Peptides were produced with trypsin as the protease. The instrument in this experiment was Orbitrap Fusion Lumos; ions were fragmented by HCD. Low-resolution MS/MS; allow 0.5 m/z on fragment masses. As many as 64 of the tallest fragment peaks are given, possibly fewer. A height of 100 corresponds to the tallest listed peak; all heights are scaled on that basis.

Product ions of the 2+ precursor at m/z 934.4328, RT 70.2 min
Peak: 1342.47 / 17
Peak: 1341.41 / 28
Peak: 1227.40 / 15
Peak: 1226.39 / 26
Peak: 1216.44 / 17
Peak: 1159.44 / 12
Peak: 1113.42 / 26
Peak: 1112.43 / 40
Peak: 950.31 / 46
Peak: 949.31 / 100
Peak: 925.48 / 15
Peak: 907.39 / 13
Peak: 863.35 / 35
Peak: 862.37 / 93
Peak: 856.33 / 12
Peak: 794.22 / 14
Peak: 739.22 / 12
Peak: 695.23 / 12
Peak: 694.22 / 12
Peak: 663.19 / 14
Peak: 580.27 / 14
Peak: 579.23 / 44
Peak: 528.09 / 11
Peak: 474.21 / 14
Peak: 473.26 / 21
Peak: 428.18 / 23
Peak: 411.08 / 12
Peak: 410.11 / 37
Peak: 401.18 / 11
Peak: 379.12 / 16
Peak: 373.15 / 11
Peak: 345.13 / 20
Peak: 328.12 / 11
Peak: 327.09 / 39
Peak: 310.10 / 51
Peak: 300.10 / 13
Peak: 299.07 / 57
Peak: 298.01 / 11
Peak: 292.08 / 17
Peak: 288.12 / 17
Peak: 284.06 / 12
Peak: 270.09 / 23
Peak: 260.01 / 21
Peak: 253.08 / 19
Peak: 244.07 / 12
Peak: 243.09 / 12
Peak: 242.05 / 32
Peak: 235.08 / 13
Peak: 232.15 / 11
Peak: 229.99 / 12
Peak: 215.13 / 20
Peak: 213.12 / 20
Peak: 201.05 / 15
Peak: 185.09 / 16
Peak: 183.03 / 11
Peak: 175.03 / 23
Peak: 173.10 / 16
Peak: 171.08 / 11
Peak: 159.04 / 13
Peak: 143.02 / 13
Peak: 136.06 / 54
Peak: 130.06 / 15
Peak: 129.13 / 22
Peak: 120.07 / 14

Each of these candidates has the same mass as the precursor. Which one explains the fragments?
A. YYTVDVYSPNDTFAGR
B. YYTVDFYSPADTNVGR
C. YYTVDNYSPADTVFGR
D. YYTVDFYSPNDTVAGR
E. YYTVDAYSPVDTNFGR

C.

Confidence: 99%
Peaks accounted for: 120.07: imm F; 175.03: y1; 232.15: y2; 299.07: a2; 327.09: b2; 379.12: y3; 410.11: b3-18; 411.08: b3-18 13C; 428.18: b3; 579.23: y5; 580.27: y5 13C; 694.22: y6; 739.22: b6-17; 862.37: y8; 863.35: y8 13C; 925.48: parent-18^2; 949.31: y9; 950.31: y9 13C; 1112.43: y10; 1113.42: y10 13C; 1226.39: y11; 1227.40: y11 13C; 1341.41: y12; 1342.47: y12 13C